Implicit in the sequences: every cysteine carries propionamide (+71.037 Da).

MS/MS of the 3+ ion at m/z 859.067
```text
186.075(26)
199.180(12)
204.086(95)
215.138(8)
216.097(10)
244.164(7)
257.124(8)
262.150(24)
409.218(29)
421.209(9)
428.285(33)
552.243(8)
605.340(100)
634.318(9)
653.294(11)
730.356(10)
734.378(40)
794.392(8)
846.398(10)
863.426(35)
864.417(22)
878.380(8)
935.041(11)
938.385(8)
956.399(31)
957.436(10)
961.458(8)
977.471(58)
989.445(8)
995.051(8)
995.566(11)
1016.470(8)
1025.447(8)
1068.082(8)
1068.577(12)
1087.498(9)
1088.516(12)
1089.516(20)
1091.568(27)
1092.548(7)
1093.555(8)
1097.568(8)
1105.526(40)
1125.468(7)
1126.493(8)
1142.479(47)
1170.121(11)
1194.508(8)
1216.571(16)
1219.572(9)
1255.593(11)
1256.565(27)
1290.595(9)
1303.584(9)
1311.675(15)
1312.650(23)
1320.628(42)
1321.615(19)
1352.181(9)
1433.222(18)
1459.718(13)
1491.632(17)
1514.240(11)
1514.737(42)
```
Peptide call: KYEMTSDTWLSQQNEEPVFSR (confidence 99%)
Theoretical neutral mass: 2574.1697 Da | Order not shown by the fragments: K1-E3, S6-T8, S11-Q12, P17-V18, S20-R21
Fragment annotation:
```text
186.075(26) unassigned
199.180(12) unassigned
204.086(95) unassigned
215.138(8) unassigned
216.097(10) internal SQ
244.164(7) unassigned
257.124(8) internal QQ
262.150(24) y2
409.218(29) y3
421.209(9) b3
428.285(33) unassigned
552.243(8) b4
605.340(100) y5
634.318(9) unassigned
653.294(11) b5
730.356(10) unassigned
734.378(40) y6
794.392(8) unassigned
846.398(10) y7-NH3
863.426(35) y7
864.417(22) unassigned
878.380(8) unassigned
935.041(11) unassigned
938.385(8) b8-H2O
956.399(31) b8
957.436(10) unassigned
961.458(8) unassigned
977.471(58) y8
989.445(8) unassigned
995.051(8) unassigned
995.566(11) unassigned
1016.470(8) unassigned
1025.447(8) b17-H2O 2+
1068.082(8) unassigned
1068.577(12) unassigned
1087.498(9) unassigned
1088.516(12) unassigned
1089.516(20) unassigned
1091.568(27) unassigned
1092.548(7) unassigned
1093.555(8) unassigned
1097.568(8) unassigned
1105.526(40) y9
1125.468(7) unassigned
1126.493(8) unassigned
1142.479(47) b9
1170.121(11) unassigned
1194.508(8) unassigned
1216.571(16) unassigned
1219.572(9) unassigned
1255.593(11) unassigned
1256.565(27) unassigned
1290.595(9) unassigned
1303.584(9) y11-NH3
1311.675(15) unassigned
1312.650(23) unassigned
1320.628(42) y11
1321.615(19) unassigned
1352.181(9) unassigned
1433.222(18) unassigned
1459.718(13) unassigned
1491.632(17) unassigned
1514.240(11) unassigned
1514.737(42) unassigned
```

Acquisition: The specimen is from Homo sapiens. Experimental condition: material: brain tissue, Brodmann area 39; extract: sarkosyl-insoluble fraction; clinical group: progressive supranuclear palsy. enzyme=trypsin. Recorded with HCD fragmentation (instrument: Q Exactive HF).